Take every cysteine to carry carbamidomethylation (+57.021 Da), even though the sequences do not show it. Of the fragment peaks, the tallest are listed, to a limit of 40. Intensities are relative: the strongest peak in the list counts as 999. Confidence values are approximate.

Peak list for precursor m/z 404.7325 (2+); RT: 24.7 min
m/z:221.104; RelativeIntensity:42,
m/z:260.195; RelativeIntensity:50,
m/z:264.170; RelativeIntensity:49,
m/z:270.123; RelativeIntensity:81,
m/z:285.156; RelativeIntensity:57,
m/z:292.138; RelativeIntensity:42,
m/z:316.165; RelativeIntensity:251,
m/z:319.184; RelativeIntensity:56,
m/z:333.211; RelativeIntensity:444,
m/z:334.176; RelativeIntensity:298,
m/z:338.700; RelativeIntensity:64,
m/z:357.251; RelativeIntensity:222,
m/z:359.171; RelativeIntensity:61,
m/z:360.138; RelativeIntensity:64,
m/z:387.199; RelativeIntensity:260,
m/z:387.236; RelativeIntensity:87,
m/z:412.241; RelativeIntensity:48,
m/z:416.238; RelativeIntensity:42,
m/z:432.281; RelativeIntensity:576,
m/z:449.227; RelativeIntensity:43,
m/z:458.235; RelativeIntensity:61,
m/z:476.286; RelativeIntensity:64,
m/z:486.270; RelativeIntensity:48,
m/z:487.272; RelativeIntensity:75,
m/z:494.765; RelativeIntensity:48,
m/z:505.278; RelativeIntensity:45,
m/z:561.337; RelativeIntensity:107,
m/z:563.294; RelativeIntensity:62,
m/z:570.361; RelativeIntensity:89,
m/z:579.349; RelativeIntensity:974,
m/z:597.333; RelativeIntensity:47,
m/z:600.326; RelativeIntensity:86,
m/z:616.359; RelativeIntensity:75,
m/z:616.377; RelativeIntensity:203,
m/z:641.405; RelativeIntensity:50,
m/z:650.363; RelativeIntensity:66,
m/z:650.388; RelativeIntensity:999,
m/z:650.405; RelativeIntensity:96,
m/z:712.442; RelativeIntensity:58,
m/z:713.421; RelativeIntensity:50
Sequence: GTAFVSVK (confidence 99%)
Modifications: none; Chemical formula: C37H61N9O11; Bonds covered: 4 of 7; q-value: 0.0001; Species: Caulobacter vibrioides; Measured neutral mass: 807.450 Da
Fragment matches:
y3 +SVK	333.211
y4 +V	432.281
y5 +F	579.349
y6 +A	650.388
y5-H2O	561.337
b4-H2O	359.171
b5-H2O	458.235
internal FVS-H2O	316.165
internal FVS	334.176

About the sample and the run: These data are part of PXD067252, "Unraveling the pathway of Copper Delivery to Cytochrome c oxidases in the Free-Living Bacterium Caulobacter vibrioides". The sample was obtained from Caulobacter vibrioides NA1000. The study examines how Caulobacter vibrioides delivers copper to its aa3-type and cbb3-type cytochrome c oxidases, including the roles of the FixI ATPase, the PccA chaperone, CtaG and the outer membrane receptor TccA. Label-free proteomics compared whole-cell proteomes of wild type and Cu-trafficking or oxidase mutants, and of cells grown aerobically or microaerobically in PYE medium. Sample details: strain: NA1000; material: whole cells. Cleaved with trypsin. MS instrument: timsTOF Pro.